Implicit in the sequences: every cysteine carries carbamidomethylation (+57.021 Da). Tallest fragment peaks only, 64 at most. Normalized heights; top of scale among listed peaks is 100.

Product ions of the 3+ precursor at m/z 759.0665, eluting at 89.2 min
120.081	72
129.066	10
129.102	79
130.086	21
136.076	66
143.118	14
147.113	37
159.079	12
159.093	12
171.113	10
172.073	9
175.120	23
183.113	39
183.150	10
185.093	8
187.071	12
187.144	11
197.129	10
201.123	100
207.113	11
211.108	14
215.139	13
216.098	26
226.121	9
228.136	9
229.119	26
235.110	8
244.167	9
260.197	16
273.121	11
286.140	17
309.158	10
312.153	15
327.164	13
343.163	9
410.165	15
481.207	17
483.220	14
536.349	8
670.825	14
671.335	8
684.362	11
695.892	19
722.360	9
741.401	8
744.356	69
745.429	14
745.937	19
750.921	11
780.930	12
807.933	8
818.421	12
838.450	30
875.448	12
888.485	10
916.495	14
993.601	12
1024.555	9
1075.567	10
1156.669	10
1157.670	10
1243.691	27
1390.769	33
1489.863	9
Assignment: EVTNGVDAVFSYTDKIYLIK (0.99)
Modified residues: none
Mass error: -0.3 ppm
Bonds covered: 13 of 19
Measured neutral mass: 2274.178 Da
Marked peaks: {"y1": 147.11, "y2": 260.20, "y3(2+)": 187.14, "y4": 536.35, "y8": 993.60, "y9": 1156.67, "y10": 1243.69, "y11": 1390.77, "y11(2+)": 695.89, "y12(2+)": 745.43, "y13(2+)": 780.93, "y14(2+)": 838.45, "y16(2+)": 916.50, "b2": 229.12, "y1-H2O": 129.10, "y1-NH3": 130.09, "b2-H2O": 211.11, "b3-H2O": 312.15, "b5-H2O": 483.22, "a2": 201.12, "int(AV-CO)": 143.12, "int(AV)": 171.11, "int(NG)": 172.07, "int(DA)": 187.07, "int(FS-CO)": 207.11, "int(TN)": 216.10, "int(FS)": 235.11, "int(TNG)": 273.12, "int(VDA)": 286.14, "int(GVDA)": 343.16, "imm. F": 120.08, "imm. Y": 136.08, "y12(2+) iso1": 745.94, "y9 iso1": 1157.67}

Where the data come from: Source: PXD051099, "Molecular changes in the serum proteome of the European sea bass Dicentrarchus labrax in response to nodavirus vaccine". Source organism: Dicentrarchus labrax. The sample: material: blood serum. Proteolysis was carried out with trypsin. Tandem mass spectra were obtained on Orbitrap Exploris 480.